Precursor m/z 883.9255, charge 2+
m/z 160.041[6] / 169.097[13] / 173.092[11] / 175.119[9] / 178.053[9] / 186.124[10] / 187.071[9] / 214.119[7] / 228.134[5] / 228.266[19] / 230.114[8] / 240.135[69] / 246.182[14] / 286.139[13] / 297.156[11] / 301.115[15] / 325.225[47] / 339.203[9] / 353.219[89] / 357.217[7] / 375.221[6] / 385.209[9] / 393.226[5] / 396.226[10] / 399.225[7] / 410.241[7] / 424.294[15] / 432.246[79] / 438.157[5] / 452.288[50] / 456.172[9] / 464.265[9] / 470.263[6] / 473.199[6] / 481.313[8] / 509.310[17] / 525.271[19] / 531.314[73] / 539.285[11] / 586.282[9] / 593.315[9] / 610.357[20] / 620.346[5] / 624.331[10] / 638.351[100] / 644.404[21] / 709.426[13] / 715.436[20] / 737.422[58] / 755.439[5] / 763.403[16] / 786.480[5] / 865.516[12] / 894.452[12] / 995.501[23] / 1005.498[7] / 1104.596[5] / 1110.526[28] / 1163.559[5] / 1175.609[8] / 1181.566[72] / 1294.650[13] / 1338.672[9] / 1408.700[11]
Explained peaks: 175.119 is y1, 393.226 is y3, 464.265 is y4, 763.403 is y7, 894.452 is y8, 995.501 is y9, 1110.526 is y10, 1181.566 is y11, 1294.650 is y12, 1408.700 is y13, 173.092 is b2, 230.114 is b3, 473.199 is b5, 586.282 is b6, 1163.559 is y11-18, 456.172 is b5-17, 301.115 is GEN internal, 385.209 is LEAA internal
Rank 1: TAGENIADTMGLEAAFR (0.99)
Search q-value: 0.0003 | Residues whose order the peaks leave open: T1-A2, G11-E13, A15-F16

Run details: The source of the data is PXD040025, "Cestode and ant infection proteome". The sample under study is from Temnothorax nylanderi. Protease: trypsin. The instrument was Q Exactive HF, and the fragmentation method was HCD.